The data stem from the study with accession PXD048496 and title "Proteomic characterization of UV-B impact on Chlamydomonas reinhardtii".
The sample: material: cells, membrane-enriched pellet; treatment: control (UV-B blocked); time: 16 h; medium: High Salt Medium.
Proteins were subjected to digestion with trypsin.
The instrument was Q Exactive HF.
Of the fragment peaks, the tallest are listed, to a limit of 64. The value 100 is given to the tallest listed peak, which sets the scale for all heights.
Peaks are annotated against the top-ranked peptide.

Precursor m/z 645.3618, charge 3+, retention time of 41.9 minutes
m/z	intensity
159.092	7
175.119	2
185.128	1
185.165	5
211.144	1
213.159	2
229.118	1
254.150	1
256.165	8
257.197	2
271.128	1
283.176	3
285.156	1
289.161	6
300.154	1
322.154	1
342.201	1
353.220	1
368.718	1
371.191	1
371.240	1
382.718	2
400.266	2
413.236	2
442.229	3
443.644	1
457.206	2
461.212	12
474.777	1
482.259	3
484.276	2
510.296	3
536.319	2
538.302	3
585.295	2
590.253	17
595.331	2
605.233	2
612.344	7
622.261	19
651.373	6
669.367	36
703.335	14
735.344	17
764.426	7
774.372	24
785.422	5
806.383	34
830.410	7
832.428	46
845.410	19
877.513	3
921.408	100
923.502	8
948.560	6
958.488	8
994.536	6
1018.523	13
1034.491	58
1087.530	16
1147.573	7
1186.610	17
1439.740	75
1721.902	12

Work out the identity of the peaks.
[(175.119, "y1 +R"), (289.161, "y3 +GG"), (461.212, "y5 +GD"), (590.253, "y6 +E"), (703.335, "y7 +I"), (774.372, "y8 +A"), (845.410, "y9 +A"), (958.488, "y10 +I"), (1087.530, "y11 +E"), (1186.610, "y12 +V"), (1439.740, "y15 +PGV"), (1721.902, "y18 +PGK"), (213.159, "b2 +VI"), (585.295, "y12-NH3 2+"), (185.165, "a2"), (254.150, "int. PGV"), (256.165, "int. GVV"), (283.176, "int. PGK"), (300.154, "int. IEG"), (342.201, "int. VEI"), (353.220, "int. PGVV"), (371.191, "int. AIEG"), (413.236, "int. VEIA"), (482.259, "int. PGVVE"), (536.319, "int. PGKPGV")]

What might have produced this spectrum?
VIPGKPGVVEIAAIEGDGGR
Posterior probability: 99%

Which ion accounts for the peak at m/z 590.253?
The ion y6 accounts for m/z 590.253: the last 6 residues (EGDGGR), charge 1+.

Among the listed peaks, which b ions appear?
b2.

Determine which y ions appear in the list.
y1, y3, y5, y6, y7, y8, y9, y10, y11, y12, y15 and y18.

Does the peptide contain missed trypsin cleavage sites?
There are none.